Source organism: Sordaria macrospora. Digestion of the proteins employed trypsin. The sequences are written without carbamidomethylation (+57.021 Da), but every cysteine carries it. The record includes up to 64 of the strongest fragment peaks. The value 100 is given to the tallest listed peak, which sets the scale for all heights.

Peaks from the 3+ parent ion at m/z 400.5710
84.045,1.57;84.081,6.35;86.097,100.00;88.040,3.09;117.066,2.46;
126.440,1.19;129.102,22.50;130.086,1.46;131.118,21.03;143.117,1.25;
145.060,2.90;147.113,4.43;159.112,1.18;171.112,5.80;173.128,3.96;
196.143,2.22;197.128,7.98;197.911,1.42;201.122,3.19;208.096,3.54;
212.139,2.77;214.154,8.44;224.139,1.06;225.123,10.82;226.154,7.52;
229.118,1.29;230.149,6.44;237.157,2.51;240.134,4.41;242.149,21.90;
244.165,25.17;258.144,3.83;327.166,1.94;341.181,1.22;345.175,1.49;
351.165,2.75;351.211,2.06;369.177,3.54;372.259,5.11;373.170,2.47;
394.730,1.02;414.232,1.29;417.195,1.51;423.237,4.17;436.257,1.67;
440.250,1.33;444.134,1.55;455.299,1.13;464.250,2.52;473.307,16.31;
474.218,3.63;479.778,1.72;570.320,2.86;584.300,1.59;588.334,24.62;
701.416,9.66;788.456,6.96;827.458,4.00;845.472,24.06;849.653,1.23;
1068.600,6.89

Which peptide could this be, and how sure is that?
1. LQIGSLDTKPK [secure, 99%]

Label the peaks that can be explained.
84.045: imm. Q-NH3; 84.081: imm. K-NH3; 86.097: imm. L/I; 88.040: imm. D; 117.066: internal-GS-CO; 129.102: y1-H2O; 130.086: y1-NH3; 143.117: internal-IG-CO; 145.060: internal-GS; 147.113: y1; 171.112: internal-IG; 173.128: internal-SL-CO; 201.122: internal-SL; 212.139: internal-TK-H2O; 214.154: a2; 224.139: b2-H2O; 225.123: b2-NH3; 226.154: y2-H2O; 229.118: internal-LD; 230.149: internal-TK; 237.157: y4 2+; 240.134: internal-IGS-H2O; 242.149: b2; 244.165: y2; 258.144: internal-IGS; 327.166: internal-DTK-H2O; 345.175: internal-DTK; 351.211: y6 2+; 372.259: y3; 373.170: internal-GSLD; 394.730: y7 2+; 414.232: y8-H2O 2+; 417.195: internal-SLDT; 423.237: y8 2+; 455.299: y4-H2O; 473.307: y4; 479.778: y9 2+; 570.320: y5-H2O; 588.334: y5; 701.416: y6; 788.456: y7; 827.458: y8-H2O; 845.472: y8; 1068.600: y10-H2O

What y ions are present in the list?
y1, y2, y3, y4, y5, y6, y7, y8 and y9.